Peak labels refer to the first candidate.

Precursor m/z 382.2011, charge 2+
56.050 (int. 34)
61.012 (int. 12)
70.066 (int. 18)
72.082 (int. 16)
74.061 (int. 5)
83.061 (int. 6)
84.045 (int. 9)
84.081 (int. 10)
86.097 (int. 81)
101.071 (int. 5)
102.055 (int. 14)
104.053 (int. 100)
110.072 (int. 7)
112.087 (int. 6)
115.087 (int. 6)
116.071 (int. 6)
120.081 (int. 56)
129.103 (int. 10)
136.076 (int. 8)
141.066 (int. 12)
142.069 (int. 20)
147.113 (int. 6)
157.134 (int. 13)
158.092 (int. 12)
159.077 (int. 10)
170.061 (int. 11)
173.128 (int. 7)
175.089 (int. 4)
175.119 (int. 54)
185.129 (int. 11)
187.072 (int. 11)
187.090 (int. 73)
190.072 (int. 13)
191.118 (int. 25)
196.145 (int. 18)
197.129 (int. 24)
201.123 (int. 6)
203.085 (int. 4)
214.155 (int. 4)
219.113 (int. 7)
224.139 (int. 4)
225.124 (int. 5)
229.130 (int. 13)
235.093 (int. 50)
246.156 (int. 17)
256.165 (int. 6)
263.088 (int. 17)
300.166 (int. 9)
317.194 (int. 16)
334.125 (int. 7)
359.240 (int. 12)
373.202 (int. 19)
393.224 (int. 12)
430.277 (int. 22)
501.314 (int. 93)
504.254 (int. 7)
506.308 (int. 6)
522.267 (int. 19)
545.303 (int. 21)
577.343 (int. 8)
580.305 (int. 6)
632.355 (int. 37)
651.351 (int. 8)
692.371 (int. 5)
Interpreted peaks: y1 +R 175.119, y2 +A 246.156, y3 +A 317.194, y4 +L 430.277, y5 +A 501.314, y6 +M 632.355, b2 +MM 263.088, b3 +A 334.125, y1-NH3 158.092, y2-NH3 229.130, y3-NH3 300.166, a2 235.093, internal AL-CO 157.134, internal MA-CO 175.089, internal AL 185.129, internal MA 203.085, internal ALA 256.165, imm L/I 86.097, imm M 104.053, imm R-NH3 112.087
Call: MMALAAR
How sure: 99%
Precursor mass error: -0.5 ppm
Intensity explained: 49%
Precursor neutral mass: 762.388 Da
Order not shown by the fragments: none
Another precursor seems to contribute: ADAFLAR (2+), giving b2 187.072, y3 359.240, y4 506.308, y5 577.343, y6 692.371

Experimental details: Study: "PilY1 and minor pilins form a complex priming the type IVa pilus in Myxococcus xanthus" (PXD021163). Source species: Myxococcus xanthus DK 1622. Experimental condition: strain: DK1622 derivative. Enzyme used for proteolysis: trypsin. Mass spectrometer used: Q Exactive.